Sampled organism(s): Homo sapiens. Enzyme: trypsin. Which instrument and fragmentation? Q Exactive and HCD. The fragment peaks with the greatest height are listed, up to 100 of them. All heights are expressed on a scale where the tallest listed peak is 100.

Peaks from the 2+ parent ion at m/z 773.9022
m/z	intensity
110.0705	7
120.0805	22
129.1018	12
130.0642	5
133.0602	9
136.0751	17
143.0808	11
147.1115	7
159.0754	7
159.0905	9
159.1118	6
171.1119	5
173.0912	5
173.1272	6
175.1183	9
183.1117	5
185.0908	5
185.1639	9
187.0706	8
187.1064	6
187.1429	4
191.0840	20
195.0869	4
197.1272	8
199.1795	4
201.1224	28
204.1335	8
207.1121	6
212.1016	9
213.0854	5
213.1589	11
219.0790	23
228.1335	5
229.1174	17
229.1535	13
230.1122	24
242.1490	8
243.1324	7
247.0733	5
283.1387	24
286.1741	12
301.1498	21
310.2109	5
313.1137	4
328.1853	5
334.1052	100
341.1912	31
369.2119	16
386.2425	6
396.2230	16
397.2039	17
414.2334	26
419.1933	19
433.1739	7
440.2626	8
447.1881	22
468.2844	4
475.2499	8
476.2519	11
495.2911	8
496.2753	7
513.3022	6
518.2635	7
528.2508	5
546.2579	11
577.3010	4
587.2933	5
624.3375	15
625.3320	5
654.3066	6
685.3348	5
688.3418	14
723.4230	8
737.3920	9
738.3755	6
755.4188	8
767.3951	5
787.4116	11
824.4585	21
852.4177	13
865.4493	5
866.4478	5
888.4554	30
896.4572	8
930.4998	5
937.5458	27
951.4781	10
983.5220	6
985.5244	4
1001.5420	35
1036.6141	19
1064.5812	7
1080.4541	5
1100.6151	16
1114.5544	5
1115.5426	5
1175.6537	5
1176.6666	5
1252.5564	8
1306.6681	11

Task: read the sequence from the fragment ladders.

Neutral mass 1545.790 Da (precursor m/z 773.9022, 2+).

The y series is read from the C-terminus and starts from water plus a proton (19.018):
y1 147.1115: +128.0937 = K
y2 204.1335: +57.0220 = G
y3 341.1912: +137.0577 = H
y4 440.2626: +99.0714 = V
y5 587.2933: +147.0307 = M(+15.99)
y6 688.3418: +101.0485 = T
y7 787.4116: +99.0698 = V
y8 888.4554: +101.0438 = T
y9 1001.5420: +113.0866 = L/I
y10 1100.6151: +99.0731 = V
Remaining mass between the last y ion and MH+: 446.18 = an unread stretch

Stepping through the b ions from the N-terminus, beginning from a proton (1.007):
b2 219.0790: +218.0717 = maybe A + M(+15.99), or M + S; order not shown
b3 334.1052: +115.0262 = D
b4 447.1881: +113.0829 = L/I
b5 546.2579: +99.0698 = V

So far the sequence reads [gap 218.0717]DLVLTVTM[Oxidation]VHGK, with masses in place of the unread parts. Each L may be isoleucine.

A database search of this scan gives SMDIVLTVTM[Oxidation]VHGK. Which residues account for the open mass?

218.0717 = SM (calculated 218.073)
Its calculated mass is 1545.789 Da, and the precursor gives 1545.790.

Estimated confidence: 0.99
Peak assignments: 147.1115 = y1; 204.1335 = y2; 341.1912 = y3; 440.2626 = y4; 587.2933 = y5; 688.3418 = y6; 787.4116 = y7; 888.4554 = y8; 1001.5420 = y9; 1100.6151 = y10; 219.0790 = b2; 334.1052 = b3; 447.1881 = b4; 546.2579 = b5; 129.1018 = y1-H2O; 187.1064 = y2-NH3; 824.4585 = y8-CH4SO; 937.5458 = y9-CH4SO; 983.5220 = y9-H2O; 1036.6141 = y10-CH4SO; 528.2508 = b5-H2O; 191.0840 = a2; 419.1933 = a4; 518.2635 = a5; 328.1853 = int DIV; 110.0705 = imm(H)